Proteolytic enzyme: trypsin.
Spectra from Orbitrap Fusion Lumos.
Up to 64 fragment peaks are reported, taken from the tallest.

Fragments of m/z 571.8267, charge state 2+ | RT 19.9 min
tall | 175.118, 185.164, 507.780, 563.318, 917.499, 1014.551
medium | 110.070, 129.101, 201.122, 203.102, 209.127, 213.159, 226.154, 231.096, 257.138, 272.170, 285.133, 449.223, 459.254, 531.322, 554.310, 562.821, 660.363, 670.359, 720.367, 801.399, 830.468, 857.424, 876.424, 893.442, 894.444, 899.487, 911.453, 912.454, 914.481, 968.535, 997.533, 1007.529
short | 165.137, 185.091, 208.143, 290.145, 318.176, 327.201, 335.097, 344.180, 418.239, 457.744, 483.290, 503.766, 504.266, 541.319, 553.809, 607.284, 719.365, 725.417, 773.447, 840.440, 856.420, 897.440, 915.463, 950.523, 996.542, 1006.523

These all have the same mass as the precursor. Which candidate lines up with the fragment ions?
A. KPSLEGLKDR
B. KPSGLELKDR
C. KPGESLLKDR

The answer is B.

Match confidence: 99%
Explained peaks:
y9 1014.55
y8 917.50
y9(2+) 507.78
y1 175.12
precursor-NH3(2+) 563.32
y7 830.47
precursor-H2O(2+) 562.82
b2 226.15
y5 660.36
y4 531.32
y8-H2O 899.49
y8(2+) 459.25
b9 968.54
y9-NH3 997.53
b2-NH3 209.13
y6 773.45
y9-H2O 996.54
internal PS 185.09
y2 290.15
y3 418.24
b9-H2O 950.52
b5 483.29
b7 725.42
b2-H2O 208.14